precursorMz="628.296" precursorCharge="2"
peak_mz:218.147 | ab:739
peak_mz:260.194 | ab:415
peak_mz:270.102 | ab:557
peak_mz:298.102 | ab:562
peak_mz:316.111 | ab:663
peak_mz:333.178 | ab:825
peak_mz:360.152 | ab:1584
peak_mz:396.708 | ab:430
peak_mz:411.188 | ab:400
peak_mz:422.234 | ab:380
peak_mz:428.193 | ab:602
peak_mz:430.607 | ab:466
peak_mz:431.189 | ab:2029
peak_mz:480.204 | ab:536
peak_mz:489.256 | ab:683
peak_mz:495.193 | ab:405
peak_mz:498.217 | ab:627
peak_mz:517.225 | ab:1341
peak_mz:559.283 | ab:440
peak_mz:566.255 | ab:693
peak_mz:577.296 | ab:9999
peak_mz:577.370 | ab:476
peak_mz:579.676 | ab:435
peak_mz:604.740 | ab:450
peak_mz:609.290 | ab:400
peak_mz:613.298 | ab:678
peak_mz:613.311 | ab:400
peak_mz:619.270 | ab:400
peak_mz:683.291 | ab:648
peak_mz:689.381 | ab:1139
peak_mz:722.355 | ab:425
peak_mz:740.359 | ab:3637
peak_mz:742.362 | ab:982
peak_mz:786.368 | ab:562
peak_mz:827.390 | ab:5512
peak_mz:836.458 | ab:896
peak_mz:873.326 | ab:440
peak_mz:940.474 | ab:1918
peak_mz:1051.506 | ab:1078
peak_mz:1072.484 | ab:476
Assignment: EGELSYPFDAK (prob. 0.99)
Calculated monoisotopic mass: 1254.5768 Da; Matched intensity: 67%; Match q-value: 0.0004; Neutral mass: 1254.577 Da; Order taken from the database: E1-E3, P7-F8, A10-K11
Peaks accounted for: 218.147 [y2 +AK] | 333.178 [y3 +D] | 577.296 [y5 +PF] | 740.359 [y6 +Y] | 827.390 [y7 +S] | 940.474 [y8 +L] | 316.111 [b3 +EGE] | 559.283 [y5-H2O] | 722.355 [y6-H2O] | 1051.506 [y9-H2O] | 298.102 [b3-H2O] | 411.188 [b4-H2O] | 498.217 [b5-H2O] | 360.152 [internal PFD] | 431.189 [internal PFDA]

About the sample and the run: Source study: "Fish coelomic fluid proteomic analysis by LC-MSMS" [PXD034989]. Enzyme: trypsin. The measurements were made on timsTOF Pro.